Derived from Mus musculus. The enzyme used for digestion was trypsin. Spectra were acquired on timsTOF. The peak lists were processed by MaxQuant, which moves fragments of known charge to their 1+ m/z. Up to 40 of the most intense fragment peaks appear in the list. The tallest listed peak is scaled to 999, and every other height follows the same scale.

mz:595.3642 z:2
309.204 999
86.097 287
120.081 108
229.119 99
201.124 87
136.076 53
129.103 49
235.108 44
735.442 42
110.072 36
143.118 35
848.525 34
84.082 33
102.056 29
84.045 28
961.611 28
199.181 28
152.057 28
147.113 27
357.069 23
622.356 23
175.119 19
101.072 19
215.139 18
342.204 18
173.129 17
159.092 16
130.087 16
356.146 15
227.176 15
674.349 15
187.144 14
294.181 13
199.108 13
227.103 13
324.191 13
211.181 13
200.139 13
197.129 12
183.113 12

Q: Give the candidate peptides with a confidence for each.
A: VEILLTNLFK [0.99]

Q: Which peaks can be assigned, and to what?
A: 147.113 [y1]; 294.181 [y2]; 622.356 [y5]; 735.442 [y6]; 848.525 [y7]; 961.611 [y8]; 229.119 [b2]; 342.204 [b3]; 129.103 [y1-H2O]; 130.087 [y1-NH3]; 324.191 [b3-H2O]; 201.124 [a2]; 84.045 [imm E-H2O]; 84.082 [imm K-NH3]; 86.097 [imm L/I]; 102.056 [imm E]; 120.081 [imm F]